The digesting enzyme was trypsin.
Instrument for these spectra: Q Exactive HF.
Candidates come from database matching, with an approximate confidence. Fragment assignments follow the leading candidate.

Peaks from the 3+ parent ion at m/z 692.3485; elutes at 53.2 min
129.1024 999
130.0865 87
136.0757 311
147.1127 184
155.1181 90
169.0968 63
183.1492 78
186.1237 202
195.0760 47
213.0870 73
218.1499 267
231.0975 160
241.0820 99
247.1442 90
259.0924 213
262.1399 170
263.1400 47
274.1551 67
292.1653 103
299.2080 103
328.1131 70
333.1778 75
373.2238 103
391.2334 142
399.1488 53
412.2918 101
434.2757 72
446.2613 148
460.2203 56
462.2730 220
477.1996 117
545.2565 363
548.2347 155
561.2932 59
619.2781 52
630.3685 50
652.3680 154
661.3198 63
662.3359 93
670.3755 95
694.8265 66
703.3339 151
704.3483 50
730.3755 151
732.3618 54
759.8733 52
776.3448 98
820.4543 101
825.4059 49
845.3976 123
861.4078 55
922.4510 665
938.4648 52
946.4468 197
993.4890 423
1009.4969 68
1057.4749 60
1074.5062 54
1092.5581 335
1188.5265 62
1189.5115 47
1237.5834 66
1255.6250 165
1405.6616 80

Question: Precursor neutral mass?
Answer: Computed: 2074.024 Da. Method: (m/z − 1.00728) × 3.

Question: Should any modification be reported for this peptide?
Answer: Modifications to report: none.

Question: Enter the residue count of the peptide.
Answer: Residues: 19.

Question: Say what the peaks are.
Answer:
147.1127,y1 +K
218.1499,y2 +A
333.1778,y3 +D
545.2565,y5 +PD
730.3755,y7 +GK
845.3976,y8 +D
946.4468,y9 +T
1074.5062,y10 +Q
1237.5834,y11 +Y
1405.6616,y13 +PA
703.3339,y13^2
759.8733,y14^2 +L
259.0924,b2 +EE
670.3755,b6
129.1024,y1-H2O
130.0865,y1-NH3
1057.4749,y10-NH3
694.8265,y13-NH3^2
241.0820,b2-H2O
652.3680,b6-H2O
820.4543,b8-H2O
231.0975,a2
299.2080,int(LGK)
328.1131,int(PDD)
399.1488,int(PDDA)
412.2918,int(LGKL)
460.2203,int(PAYQ)
136.0757,Y immonium

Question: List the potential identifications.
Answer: EELGKLPAYQTDGKPDDAK
Posterior probability: 0.99
Probably co-isolated: KYVAPYTDAIDK, 2+, precursor 692.36. Ions: y2 262.1399, b2 292.1653, b3 391.2334, y4 446.2613, b4 462.2730, y6 662.3359, y8 922.4510, b8 938.4648, y9 993.4890, b9 1009.4969, y10 1092.5581, y11 1255.6250